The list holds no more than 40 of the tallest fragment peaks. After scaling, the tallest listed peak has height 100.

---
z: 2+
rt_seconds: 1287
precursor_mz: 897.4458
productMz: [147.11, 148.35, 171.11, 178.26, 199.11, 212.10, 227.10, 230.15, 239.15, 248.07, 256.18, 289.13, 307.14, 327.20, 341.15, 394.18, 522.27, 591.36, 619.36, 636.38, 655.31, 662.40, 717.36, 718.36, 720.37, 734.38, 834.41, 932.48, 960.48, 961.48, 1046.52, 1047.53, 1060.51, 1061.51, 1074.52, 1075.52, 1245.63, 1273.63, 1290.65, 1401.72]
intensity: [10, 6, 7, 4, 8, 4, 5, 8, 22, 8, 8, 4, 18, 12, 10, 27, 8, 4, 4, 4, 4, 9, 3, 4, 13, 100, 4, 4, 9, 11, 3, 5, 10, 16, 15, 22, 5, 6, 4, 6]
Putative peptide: VRYSLDPENPTKSC(cam)K
Conf.: 99%
Molecular formula: C76H124N22O26S; From protein: Large ribosomal subunit protein uL22 (RPL17, P18621); Neutral mass: 1792.877 Da
Fragment matches: 734.38 is b6, 394.18 is y3, 239.15 is b2-NH3, 307.14 is y2, 1074.52 is b9, 720.37 is y6, 327.20 is int(PTK), 961.48 is b8 isotope, 147.11 is y1, 1060.51 is y9, 341.15 is int(PEN), 960.48 is b8, 199.11 is int(PT), 522.27 is y4, 230.15 is int(TK), 248.07 is int(SC(cam)), 256.18 is b2, 171.11 is int(PT-CO), 227.10 is int(PE), 619.36 is b5, 212.10 is int(NP), 591.36 is a5, 834.41 is y7, 289.13 is y2-H2O, 932.48 is a8, 1046.52 is a9

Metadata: The sample material stems from Homo sapiens. Sample conditions: strain: HEK293T expressing RUNX1-Clu-Myc; genotype: overexpression of RUNX1-Clu-Myc; treatment: MG132 then Lanatoside C; dose: MG132 5 µM; time: MG132 1 h, then Lanatoside C 6 h. The enzyme used for digestion was trypsin. Recorded with HCD fragmentation (instrument: Orbitrap Fusion Lumos).